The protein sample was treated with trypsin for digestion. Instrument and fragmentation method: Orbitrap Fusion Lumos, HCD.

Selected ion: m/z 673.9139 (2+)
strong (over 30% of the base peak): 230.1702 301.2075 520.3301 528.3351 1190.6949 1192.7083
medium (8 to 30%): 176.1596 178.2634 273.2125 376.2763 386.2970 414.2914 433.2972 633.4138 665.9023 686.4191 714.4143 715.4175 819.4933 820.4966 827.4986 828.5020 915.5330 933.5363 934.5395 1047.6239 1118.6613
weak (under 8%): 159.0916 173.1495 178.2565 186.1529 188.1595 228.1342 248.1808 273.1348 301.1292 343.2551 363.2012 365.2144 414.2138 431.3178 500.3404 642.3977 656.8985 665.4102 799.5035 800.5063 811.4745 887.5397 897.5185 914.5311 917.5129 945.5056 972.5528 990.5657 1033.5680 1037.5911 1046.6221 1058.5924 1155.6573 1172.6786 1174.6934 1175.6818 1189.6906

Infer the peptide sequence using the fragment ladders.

The neutral mass of the precursor (m/z 673.9139, 2+) is 1345.813 Da.

y series, read from the C-terminus, starting from water plus a proton (19.018):
y1 376.2763: +357.2585 = K(+229.16)
y2 433.2972: +57.0209 = G
y3 520.3301: +87.0329 = S
y4 633.4138: +113.0837 = L/I
y5 819.4933: +186.0795 = W
y6 933.5363: +114.0430 = N
y7 1046.6221: +113.0858 = L/I
From the last y ion up to MH+: 300.20 = A with the terminal +229.16

b ladder (N-terminus first), start = proton (1.007):
b1 301.2075: +300.2002 = A with the terminal +229.16
b2 414.2914: +113.0839 = L/I
b3 528.3351: +114.0437 = N
b4 714.4143: +186.0792 = W
b5 827.4986: +113.0843 = L/I
b6 914.5311: +87.0325 = S
Last b -> MH+ - H2O (whole peptide): 414.28 = a gap, perhaps G + K(+229.16)

It matches [+229.1629]-ALNWLSGK[+229.1629], which is 1345.812 Da by calculation. The mass differences alone cannot distinguish L from I.

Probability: 99%
Marked peaks: {"159.0916": "imm(W)", "228.1342": "internal LN", "230.1702": "cleaved tag", "273.1348": "internal NW-CO", "273.2125": "a1", "301.1292": "internal NW", "301.2075": "b1", "376.2763": "y1", "386.2970": "a2", "414.2138": "internal LNW", "414.2914": "b2", "433.2972": "y2", "500.3404": "a3", "520.3301": "y3", "528.3351": "b3", "633.4138": "y4", "686.4191": "a4", "714.4143": "b4", "799.5035": "a5", "819.4933": "y5", "827.4986": "b5", "914.5311": "b6", "915.5330": "y6-H2O", "933.5363": "y6", "1046.6221": "y7"}